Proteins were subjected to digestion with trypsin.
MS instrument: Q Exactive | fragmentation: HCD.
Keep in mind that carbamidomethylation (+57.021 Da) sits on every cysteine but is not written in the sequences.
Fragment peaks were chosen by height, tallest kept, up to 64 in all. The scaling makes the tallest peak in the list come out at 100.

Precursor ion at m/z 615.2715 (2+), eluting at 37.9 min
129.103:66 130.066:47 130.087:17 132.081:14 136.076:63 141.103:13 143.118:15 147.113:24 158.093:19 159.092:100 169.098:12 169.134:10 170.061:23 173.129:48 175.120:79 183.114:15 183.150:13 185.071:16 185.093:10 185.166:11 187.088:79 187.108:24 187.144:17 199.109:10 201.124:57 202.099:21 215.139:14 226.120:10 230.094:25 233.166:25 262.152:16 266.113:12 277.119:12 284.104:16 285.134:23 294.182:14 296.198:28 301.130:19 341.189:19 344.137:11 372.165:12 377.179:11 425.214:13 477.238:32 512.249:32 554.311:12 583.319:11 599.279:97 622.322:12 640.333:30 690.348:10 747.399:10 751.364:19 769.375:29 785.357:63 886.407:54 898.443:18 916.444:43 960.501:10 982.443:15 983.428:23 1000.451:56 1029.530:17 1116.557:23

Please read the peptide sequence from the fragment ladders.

The precursor at m/z 615.2715, charge 2+, has a neutral mass of 1228.528 Da.

y ladder from the C-terminus, baseline water + proton = 19.018:
y1 175.120: +156.102 = R
y3 425.214: +250.094 = a mass that would fit S + Y
y4 512.249: +87.035 = S
y5 599.279: +87.030 = S
y6 785.357: +186.078 = W
y7 886.407: +101.050 = T
y8 1000.451: +114.044 = N
Step from the final y ion to the whole peptide (MH+): 229.08 = a mass that would fit D + N

b series, read from the N-terminus, starting from a proton (1.007):
b 230.094: +229.087 = a mass that would fit D + N, or Q + T
b 344.137: +114.043 = N

Result: [229.087 Da]NTWSS[250.094 Da]R, incomplete where a mass is shown.

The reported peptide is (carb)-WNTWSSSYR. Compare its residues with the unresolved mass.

229.087 Da is (carb)-W, whose residues add up to 229.085.
250.094 Da is SY, whose residues add up to 250.095.
Calculated mass 1228.526 Da; observed 1228.528 Da.

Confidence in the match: good, 85%
Ion assignments:
175.120	y1+
425.214	y3+
512.249	y4+
599.279	y5+
785.357	y6+
886.407	y7+
1000.451	y8+
230.094	b1+
344.137	b2+
158.093	y1-NH3+
982.443	y8-H2O+
983.428	y8-NH3+
202.099	a1+
136.076	imm(Y)
159.092	imm(W)